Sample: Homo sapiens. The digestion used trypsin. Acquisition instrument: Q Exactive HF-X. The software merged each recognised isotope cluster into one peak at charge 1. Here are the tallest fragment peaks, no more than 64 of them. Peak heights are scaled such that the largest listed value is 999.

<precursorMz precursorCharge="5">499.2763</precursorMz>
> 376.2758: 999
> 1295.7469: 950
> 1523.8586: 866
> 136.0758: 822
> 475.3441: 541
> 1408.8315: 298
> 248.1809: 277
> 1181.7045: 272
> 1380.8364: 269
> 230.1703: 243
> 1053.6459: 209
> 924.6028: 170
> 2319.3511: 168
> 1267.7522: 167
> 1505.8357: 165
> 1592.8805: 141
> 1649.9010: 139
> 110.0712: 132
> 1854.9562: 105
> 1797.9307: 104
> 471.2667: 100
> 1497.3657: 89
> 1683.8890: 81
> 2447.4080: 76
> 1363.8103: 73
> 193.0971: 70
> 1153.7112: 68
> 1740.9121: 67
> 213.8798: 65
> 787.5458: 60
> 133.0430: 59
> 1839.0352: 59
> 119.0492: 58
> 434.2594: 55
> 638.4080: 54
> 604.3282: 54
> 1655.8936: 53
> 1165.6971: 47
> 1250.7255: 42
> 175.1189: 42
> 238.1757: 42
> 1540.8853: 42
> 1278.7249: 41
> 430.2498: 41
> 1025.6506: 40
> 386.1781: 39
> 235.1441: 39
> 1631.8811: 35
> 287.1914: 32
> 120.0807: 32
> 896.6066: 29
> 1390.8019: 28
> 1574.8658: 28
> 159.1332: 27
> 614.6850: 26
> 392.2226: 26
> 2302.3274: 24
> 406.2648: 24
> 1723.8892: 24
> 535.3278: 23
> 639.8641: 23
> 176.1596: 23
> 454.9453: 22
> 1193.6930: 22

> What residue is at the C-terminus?
That is lysine (K).

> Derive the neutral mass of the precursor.
Take the m/z, subtract 1.00728, multiply what remains by 5, and you get 2491.345 Da.

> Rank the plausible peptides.
  [TMT6plex]-TVK[TMT6plex]HEQNIDC[Carbamidomethyl]GGGYVK[TMT6plex]: secure

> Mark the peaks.
376.2758 -> y1 +K[TMT6plex], 475.3441 -> y2 +V, 238.1757 -> y2^2, 638.4080 -> y3 +Y, 787.5458 -> b3 +[TMT6plex]-TVK[TMT6plex], 924.6028 -> b4 +H, 1053.6459 -> b5 +E, 1181.7045 -> b6 +Q, 1295.7469 -> b7 +N, 1408.8315 -> b8 +I, 1523.8586 -> b9 +D, 1683.8890 -> b10 +C[Carbamidomethyl], 1740.9121 -> b11 +G, 1797.9307 -> b12 +G, 1854.9562 -> b13 +G, 1278.7249 -> b7-NH3, 639.8641 -> b7-NH3^2, 1505.8357 -> b9-H2O, 1723.8892 -> b11-NH3, 896.6066 -> a4, 1025.6506 -> a5, 1153.7112 -> a6, 1267.7522 -> a7, 1380.8364 -> a8, 1655.8936 -> a10, 110.0712 -> H immonium, 133.0430 -> C(cam) immonium, 136.0758 -> Y immonium, 230.1703 -> intact tag

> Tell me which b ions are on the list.
b3, b4, b5, b6, b7, b8, b9, b10, b11, b12 and b13.

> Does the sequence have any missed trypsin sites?
1 altogether: after K3.

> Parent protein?
Calreticulin (CALR, P27797), residues 96 to 111.

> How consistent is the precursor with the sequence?
theoretical_mz=499.2765; error=-0.4 ppm.